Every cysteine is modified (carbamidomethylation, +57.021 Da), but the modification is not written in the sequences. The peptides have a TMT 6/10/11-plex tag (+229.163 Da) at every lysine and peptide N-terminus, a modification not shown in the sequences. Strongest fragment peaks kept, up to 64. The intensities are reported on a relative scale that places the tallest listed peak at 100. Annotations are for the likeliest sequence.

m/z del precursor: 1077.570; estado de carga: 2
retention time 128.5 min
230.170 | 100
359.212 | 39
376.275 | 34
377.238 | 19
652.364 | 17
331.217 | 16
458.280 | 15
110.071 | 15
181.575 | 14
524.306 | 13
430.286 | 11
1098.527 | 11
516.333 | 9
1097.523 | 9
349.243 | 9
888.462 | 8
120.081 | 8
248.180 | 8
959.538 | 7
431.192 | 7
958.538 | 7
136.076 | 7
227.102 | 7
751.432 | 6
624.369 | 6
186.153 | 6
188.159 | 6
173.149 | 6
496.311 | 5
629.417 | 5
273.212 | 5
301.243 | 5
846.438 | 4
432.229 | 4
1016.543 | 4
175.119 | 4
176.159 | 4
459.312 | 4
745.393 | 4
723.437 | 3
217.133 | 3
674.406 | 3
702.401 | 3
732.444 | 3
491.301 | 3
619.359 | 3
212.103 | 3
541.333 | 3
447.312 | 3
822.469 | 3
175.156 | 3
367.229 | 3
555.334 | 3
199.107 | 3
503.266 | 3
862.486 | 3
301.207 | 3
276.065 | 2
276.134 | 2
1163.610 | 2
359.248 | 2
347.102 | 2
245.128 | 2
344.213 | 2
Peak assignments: imm. F 120.081; whole tag 230.170; int ACD 347.102; a1 349.243; y1-NH3 359.248; y1 376.275; b1 377.238; y2 491.301; a2 496.311; b2 524.306; y3 619.359; a3 624.369; b3 652.364; a4 723.437; y4 732.444; b4 751.432; b5 822.469; y6 958.538; y6+i 959.538; b7 1097.523; b7+i 1098.527
Putative peptide: FFQVACDVPELQDK (99%)
Modifications: only the fixed ones
Chemical formula: C92[13C]8H154N20[15N]2O28S
Monoisotopic mass: 2153.1233 Da
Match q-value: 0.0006
Protein's organism: Mus musculus
Measured neutral mass: 2153.125 Da

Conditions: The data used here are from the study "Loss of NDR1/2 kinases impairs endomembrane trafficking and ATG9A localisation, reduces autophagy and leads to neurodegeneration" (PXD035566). The specimen is from Mus musculus. Conditions of this sample: strain: C57BL/6J background; material: hippocampus; time: postnatal day 20; extract: total proteome (phospho-enrichment flow-through), high-pH reversed-phase fraction; tmt mix: 5 control and 5 Ndr1/2 double knockout hippocampi; fraction: high-pH fraction 4. Enzyme: trypsin. Which instrument and fragmentation? Orbitrap Eclipse and HCD.